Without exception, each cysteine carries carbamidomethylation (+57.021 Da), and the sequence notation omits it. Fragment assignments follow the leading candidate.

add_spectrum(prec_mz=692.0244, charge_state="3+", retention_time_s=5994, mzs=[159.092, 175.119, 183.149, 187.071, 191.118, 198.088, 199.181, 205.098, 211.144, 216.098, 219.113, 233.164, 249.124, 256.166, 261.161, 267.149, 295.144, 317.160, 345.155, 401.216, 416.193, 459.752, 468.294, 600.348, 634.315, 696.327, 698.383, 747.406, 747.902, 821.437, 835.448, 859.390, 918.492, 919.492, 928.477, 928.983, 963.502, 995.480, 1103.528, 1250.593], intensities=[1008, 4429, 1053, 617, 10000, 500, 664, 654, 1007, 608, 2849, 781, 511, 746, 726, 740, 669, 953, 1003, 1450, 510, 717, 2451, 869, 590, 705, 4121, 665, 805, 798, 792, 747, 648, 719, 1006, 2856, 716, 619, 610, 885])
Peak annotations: 191.118 a2, 175.119 y1, 219.113 b2, 468.294 y4, 928.477 y16²⁺, 1250.593 y10-NH3, 747.902 y12²⁺+i, 233.164 int FL-CO, 261.161 int FL, 919.492 y7+i, 459.752 y7²⁺, 747.406 y12²⁺, 205.098 int FG, 918.492 y7, 1103.528 y9-NH3, 216.098 int GGT, 634.315 y10²⁺, 249.124 int TF, 416.193 b5-H2O, 198.088 int GGT-H2O
Top candidate: AFGGTFLIFSDYMRPPVR (strong)
Mods: none; Molecular formula: C98H144N24O24S; Calculated monoisotopic mass: 2073.0506 Da; Precursor mass error: +0.4 ppm; Matched intensity: 58%

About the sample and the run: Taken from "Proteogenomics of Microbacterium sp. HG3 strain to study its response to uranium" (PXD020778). Sample organism: Microbacterium sp. Sample details: strain: HG3. Cleaved with trypsin. The mass spectrometer used for acquisition was Q Exactive HF.